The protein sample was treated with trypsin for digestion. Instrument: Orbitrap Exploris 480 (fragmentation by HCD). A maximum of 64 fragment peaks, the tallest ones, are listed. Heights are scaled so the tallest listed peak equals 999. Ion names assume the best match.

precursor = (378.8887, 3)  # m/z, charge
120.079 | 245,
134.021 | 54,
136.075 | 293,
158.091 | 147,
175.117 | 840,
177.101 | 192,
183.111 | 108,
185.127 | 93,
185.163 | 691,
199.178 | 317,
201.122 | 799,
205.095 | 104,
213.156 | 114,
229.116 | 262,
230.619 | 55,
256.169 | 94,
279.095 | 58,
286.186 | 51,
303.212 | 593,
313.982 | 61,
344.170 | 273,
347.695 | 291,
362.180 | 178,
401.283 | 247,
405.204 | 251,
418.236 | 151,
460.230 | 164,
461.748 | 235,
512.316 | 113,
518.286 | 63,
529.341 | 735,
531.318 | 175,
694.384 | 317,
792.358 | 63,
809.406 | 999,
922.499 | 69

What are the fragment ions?
175.117 -> y1+; 303.212 -> y2+; 418.236 -> y3+; 531.318 -> y4+; 694.384 -> y5+; 347.695 -> y5++; 809.406 -> y6+; 405.204 -> y6++; 922.499 -> y7+; 461.748 -> y7++; 518.286 -> y8++; 213.156 -> b2+; 158.091 -> y1-NH3+; 286.186 -> y2-NH3+; 185.163 -> a2+; 201.122 -> internal-ID-CO; 229.116 -> internal-ID; 279.095 -> internal-DY; 136.075 -> imm(Y)

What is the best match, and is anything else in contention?
VIIDYLDKR
How sure: almost certain
Next best: none found